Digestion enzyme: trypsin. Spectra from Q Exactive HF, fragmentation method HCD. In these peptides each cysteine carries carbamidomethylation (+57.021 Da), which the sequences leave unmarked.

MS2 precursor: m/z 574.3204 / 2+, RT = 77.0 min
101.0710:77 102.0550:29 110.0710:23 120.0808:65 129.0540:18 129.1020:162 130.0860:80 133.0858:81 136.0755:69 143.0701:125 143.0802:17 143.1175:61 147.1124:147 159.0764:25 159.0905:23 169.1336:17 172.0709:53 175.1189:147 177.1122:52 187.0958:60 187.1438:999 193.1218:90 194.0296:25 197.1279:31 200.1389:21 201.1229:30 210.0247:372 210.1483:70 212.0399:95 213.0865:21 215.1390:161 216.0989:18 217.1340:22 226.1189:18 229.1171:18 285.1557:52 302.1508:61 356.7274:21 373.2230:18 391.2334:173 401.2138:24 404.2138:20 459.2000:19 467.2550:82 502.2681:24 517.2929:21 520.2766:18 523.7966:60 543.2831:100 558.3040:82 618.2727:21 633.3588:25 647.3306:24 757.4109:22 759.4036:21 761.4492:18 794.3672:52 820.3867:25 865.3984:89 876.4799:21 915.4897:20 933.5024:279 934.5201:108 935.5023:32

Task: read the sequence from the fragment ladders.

The neutral mass calculated from the precursor m/z 574.3204 and charge 2+ is 1146.626 Da.

y series, read from the C-terminus, starting from water plus a proton (19.018):
y1 147.1124: +128.0946 = K
y3 391.2334: +244.1210 = tentatively F + P, or L/I + M, order unknown
y4 520.2766: +129.0432 = E
y5 633.3588: +113.0822 = L/I
y6 761.4492: +128.0904 = K
y7 876.4799: +115.0307 = D
y8 933.5024: +57.0225 = G
Step from the last y ion to MH+: 214.13 = tentatively L/I + T, order unknown

Stepping through the b ions from the N-terminus, beginning from a proton (1.007):
b2 215.1390: +214.1317 = tentatively L/I + T, order unknown
b 757.4109: +542.2719 = a gap that this step does not resolve
From the final b ion to the full peptide (MH+, water subtracted): 372.21 = a gap that this step does not resolve

Result: <214.1317>GDKLE<244.1210>K, incomplete where a mass is shown. Any L could be I.

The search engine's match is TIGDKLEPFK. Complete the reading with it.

214.1317 Da is TI, whose residues add up to 214.132.
244.1210 Da is PF, whose residues add up to 244.121.
Its calculated mass is 1146.628 Da, and the precursor gives 1146.626.

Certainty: 0.99
Annotation: 147.1124 [y1]; 391.2334 [y3]; 520.2766 [y4]; 633.3588 [y5]; 761.4492 [y6]; 876.4799 [y7]; 933.5024 [y8]; 467.2550 [y8²⁺]; 523.7966 [y9²⁺]; 215.1390 [b2]; 757.4109 [b7]; 129.1020 [y1-H2O]; 130.0860 [y1-NH3]; 373.2230 [y3-H2O]; 502.2681 [y4-H2O]; 915.4897 [y8-H2O]; 197.1279 [b2-H2O]; 187.1438 [a2]; 102.0550 [imm. E]; 120.0808 [imm. F]